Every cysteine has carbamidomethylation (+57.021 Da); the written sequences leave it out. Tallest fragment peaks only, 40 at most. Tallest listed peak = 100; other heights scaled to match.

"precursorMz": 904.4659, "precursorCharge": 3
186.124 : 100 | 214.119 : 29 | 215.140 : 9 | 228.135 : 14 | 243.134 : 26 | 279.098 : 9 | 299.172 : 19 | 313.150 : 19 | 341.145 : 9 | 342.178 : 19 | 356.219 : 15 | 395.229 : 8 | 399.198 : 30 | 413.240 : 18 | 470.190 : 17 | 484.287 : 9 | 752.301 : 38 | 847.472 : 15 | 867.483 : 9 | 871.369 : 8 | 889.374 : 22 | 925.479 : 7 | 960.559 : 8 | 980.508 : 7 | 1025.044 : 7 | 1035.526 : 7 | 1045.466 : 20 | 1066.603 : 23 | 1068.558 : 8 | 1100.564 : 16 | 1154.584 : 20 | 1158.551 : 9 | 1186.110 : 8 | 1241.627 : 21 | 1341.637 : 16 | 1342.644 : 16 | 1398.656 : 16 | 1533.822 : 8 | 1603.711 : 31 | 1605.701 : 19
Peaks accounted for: {"y6": 752.301, "y7 +H": 889.374, "y9 +GV": 1045.466, "y10 +L": 1158.551, "y14": 1603.711, "y19++": 1100.564, "b2 +NV": 214.119, "b3 +Q": 342.178, "b4 +G": 399.198, "b8": 867.483, "y7-H2O": 871.369, "a2": 186.124, "int(IE-CO)": 215.140, "int(VQ)": 228.135, "int(IE)": 243.134, "int(QGI)": 299.172, "int(PDQ)": 341.145, "int(IIE)": 356.219, "int(GIIE)": 413.240, "int(PDQE)": 470.190}
Possible sequences:
1. NVQGIIEILKGMQELGVHPDQETY 0.90
Calculated monoisotopic mass: 2710.3636 Da
Explained intensity: 65%
Bonds covered: 10 of 23
Protein match: Leucine-rich PPR motif-containing protein, mitochondrial (LRPPRC, P42704)
Location: 454-477
Neutral mass: 2710.376 Da

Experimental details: Origin (species): Homo sapiens. Recorded for this sample: material: colon mucosa biopsy (sigmoid); clinical group: ulcerative colitis (non-inflamed tissue); method: nanoLC C18, Q Exactive Plus, positive DDA, label-free. Tandem mass spectra were obtained by HCD.